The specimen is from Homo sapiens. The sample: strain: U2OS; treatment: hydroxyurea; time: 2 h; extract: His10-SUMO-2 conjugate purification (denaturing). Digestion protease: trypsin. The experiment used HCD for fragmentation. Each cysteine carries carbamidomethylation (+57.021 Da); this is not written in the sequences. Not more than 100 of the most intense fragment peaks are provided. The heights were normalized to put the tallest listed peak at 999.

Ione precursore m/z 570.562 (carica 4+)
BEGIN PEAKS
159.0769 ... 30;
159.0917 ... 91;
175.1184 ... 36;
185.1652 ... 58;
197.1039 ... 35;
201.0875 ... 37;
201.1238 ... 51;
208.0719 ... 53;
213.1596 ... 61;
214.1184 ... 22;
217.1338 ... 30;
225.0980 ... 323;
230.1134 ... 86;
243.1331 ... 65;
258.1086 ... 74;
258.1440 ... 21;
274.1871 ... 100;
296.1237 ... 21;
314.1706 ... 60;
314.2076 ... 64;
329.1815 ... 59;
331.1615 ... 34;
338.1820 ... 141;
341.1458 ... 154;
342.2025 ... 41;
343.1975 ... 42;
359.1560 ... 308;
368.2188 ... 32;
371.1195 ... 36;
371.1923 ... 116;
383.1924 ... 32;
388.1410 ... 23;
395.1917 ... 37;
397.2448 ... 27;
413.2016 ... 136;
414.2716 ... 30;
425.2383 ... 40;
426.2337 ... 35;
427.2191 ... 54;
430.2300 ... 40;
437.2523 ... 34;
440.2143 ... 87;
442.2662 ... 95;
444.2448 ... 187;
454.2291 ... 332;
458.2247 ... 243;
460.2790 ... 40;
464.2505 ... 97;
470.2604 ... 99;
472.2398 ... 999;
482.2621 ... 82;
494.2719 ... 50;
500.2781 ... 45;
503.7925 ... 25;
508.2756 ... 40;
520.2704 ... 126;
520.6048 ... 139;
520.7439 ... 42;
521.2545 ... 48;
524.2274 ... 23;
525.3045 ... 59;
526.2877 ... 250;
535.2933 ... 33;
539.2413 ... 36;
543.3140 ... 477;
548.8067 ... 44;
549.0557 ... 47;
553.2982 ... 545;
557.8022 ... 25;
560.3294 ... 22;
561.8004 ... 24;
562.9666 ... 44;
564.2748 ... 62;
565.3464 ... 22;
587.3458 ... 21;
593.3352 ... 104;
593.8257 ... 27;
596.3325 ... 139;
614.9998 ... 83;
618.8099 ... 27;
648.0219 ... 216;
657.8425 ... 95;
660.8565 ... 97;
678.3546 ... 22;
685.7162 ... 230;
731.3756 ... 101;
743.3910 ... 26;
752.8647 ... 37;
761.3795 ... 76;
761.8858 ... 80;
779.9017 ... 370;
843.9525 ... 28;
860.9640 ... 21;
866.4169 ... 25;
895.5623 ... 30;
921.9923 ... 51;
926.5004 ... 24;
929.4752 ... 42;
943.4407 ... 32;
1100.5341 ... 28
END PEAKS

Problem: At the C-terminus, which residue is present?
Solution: R (arginine).

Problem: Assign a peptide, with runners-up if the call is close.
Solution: SHLVGVKPFEADRANVVGEVR 0.99

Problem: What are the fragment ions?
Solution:
mz,ion
779.9017,y14²⁺
225.0980,b2
685.7162,y19³⁺
648.0219,y18³⁺
338.1820,b3
520.6048,y14³⁺ isotope
520.2704,y14³⁺
593.3352,b6
731.3756,y13²⁺
274.1871,y2
657.8425,y12²⁺
614.9998,y17³⁺
921.9923,y17²⁺
494.2719,b5
549.0557,y20⁴⁺ isotope
548.8067,y20⁴⁺
562.9666,y15³⁺
175.1184,y1
197.1039,a2
437.2523,b4
843.9525,y15²⁺
557.8022,y10²⁺
565.3464,a6
860.9640,b16²⁺